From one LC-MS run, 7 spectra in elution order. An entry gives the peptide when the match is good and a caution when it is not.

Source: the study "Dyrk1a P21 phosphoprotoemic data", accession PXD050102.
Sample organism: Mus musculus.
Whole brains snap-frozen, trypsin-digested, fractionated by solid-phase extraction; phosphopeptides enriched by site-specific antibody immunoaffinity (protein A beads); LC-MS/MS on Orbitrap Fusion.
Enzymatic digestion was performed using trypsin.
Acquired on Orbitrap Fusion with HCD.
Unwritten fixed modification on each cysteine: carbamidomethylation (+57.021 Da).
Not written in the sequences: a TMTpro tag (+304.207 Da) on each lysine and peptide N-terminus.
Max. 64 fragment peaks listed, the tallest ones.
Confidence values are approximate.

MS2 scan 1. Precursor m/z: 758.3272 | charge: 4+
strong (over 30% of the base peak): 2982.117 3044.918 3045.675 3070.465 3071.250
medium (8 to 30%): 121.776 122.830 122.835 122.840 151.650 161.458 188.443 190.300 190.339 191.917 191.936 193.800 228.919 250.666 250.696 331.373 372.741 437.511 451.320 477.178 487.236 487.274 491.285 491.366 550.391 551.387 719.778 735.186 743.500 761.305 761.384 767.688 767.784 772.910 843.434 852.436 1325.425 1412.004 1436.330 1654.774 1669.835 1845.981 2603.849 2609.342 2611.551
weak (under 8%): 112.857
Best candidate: unknown
Measured neutral mass: 3029.280 Da

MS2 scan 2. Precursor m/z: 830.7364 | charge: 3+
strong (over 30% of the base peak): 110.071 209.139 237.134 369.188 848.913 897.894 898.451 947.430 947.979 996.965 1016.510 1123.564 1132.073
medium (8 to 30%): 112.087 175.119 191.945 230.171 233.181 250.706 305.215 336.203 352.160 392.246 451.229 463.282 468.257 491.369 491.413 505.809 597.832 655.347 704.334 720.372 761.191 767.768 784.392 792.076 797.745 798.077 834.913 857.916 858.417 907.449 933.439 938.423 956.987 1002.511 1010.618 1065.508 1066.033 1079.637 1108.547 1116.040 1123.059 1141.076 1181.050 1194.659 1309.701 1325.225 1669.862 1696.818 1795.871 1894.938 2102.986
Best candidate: unassigned
Measured neutral mass: 2489.187 Da

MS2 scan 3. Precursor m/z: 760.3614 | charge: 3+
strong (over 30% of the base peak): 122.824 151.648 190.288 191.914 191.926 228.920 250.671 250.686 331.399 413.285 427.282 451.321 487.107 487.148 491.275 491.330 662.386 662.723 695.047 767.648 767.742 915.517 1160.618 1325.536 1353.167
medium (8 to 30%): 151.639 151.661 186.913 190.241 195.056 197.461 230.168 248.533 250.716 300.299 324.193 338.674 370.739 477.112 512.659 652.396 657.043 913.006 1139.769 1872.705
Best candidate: none found
Measured neutral mass: 2278.062 Da

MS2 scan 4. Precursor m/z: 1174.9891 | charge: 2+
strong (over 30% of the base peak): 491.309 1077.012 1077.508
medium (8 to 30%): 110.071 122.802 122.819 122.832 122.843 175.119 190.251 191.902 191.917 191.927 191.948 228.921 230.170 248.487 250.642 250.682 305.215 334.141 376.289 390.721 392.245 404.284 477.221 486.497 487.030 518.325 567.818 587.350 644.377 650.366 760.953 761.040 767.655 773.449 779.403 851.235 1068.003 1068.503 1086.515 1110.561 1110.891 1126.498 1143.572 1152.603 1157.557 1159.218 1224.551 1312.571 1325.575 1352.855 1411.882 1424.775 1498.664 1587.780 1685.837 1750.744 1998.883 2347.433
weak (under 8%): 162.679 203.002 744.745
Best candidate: VNS[+79.9663]SGES[+79.9663]GGESDEFLQSR - tentative, 45% / VNS[+79.9663]S[+79.9663]GESGGESDEFLQSR - speculative, 30% / VNSS[+79.9663]GES[+79.9663]GGESDEFLQSR - speculative, 10% / none of these - speculative, 15%
Source protein: Eukaryotic translation initiation factor 5B (Eif5b, Q05D44); Protein positions: 181-198; Measured neutral mass: 2347.964 Da
Fragment assignments for the first candidate:
  175.12 y1
  305.22 whole tag
  376.29 a1
  404.28 b1
  518.33 b2
  587.35 b3-H3PO4
  650.37 y5
  779.40 y6
  1224.55 y11

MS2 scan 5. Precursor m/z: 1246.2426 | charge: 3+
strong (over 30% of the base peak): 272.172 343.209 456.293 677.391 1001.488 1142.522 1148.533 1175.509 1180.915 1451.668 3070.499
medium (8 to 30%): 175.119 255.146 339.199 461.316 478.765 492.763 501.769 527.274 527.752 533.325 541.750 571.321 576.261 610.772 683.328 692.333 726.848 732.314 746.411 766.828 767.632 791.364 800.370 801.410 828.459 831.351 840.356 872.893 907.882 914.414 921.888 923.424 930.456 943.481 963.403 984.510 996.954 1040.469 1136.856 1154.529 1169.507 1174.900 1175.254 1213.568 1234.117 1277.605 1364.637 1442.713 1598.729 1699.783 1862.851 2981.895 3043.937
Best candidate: LDGET[+79.9663]AS[+79.9663]DSESRAETAPLPTSVDDTPEVLNR - speculative, 25% / LDGET[+79.9663]ASDS[+79.9663]ESRAETAPLPTSVDDTPEVLNR - speculative, 15% / LDGET[+79.9663]ASDSES[+79.9663]RAETAPLPTSVDDTPEVLNR - speculative, 10% / none of these - tentative, 50%
Measured neutral mass: 3735.706 Da
Fragment assignments for the first candidate:
  175.12 y1
  533.33 b2
  828.46 y7
  943.48 y8
  1040.47 b7-H3PO4
  1213.57 prec-H3PO4³⁺
  1442.71 y13

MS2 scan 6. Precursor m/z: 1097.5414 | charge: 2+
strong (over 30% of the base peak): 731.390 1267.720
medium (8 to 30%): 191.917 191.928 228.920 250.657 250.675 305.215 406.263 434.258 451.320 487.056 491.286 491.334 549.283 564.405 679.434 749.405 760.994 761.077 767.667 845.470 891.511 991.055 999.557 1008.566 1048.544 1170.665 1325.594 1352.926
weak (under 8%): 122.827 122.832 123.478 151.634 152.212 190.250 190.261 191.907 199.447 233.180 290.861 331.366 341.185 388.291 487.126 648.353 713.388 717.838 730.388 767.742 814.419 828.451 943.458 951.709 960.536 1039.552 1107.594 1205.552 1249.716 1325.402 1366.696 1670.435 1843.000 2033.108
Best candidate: EDVT[+79.9663]PPLS[+79.9663]PDDLK - firm, 98%
Modified residues: phosphorylation on T4 and phosphorylation on S8; Formula: C78[13C]14H152N16[15N]4O36P2; Calculated mass: 2193.0504 Da; Backbone bonds with an ion: 7 of 12; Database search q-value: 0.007; Source protein: Microtubule cross-linking factor 1 (Mtcl1, Q3UHU5); Protein positions: 1400-1412; Measured neutral mass: 2193.068 Da
Fragment assignments:
  305.22 whole tag
  406.26 a1
  434.26 b1
  451.32 y1
  549.28 b2
  564.41 y2
  648.35 b3
  679.43 y3
  731.39 b4-H3PO4
  891.51 y5
  960.54 y6-H3PO4
  1048.54 prec-H3PO4²⁺
  1170.67 y8-H3PO4
  1267.72 y9-H3PO4

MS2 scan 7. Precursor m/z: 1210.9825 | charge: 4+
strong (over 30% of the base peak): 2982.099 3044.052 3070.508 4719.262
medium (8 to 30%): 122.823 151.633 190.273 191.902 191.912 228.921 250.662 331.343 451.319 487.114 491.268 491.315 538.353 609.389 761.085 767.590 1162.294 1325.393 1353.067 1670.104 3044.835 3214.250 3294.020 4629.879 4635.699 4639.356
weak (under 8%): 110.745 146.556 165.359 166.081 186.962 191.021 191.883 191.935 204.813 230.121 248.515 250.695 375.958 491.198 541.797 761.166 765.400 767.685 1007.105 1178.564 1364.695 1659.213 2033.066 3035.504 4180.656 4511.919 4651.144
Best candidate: unknown
Measured neutral mass: 4839.901 Da